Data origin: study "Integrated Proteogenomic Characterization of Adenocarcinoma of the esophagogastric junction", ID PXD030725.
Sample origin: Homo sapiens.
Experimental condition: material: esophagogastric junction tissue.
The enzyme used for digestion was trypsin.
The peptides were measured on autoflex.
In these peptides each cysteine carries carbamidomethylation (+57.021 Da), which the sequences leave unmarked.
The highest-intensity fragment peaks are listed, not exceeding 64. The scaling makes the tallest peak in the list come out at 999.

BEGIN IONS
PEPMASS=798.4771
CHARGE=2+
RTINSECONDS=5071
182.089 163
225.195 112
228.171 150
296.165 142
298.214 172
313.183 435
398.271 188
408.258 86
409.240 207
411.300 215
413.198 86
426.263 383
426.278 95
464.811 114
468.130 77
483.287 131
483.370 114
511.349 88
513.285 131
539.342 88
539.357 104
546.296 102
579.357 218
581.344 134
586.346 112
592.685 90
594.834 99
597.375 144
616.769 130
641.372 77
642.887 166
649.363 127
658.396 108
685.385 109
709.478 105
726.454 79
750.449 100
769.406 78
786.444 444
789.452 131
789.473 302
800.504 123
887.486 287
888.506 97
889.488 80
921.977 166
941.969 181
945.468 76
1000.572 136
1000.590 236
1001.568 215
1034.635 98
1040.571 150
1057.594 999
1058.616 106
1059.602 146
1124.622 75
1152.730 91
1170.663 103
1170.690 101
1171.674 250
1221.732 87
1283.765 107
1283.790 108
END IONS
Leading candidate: QALLLGLTQLVEAAR (0.99)
Modified residues: none
Elemental formula: C71H126N20O21
Precursor error: -0.6 ppm
Measured neutral mass: 1594.940 Da
Fragment annotation: b3-NH3 (296.17), b3 (313.18), b4-H2O (408.26), b4-NH3 (409.24), b4 (426.28), b5 (539.36), b6-NH3 (579.36), y6-NH3 (641.37), y6 (658.40), y7-NH3 (769.41), y7 (786.44), precursor-H2O 2+ (789.47), y8 (887.49), y9 (1000.57), b10-NH3 (1034.64), y10-NH3 (1040.57), y10 (1057.59), y11 (1170.69), y12 (1283.77)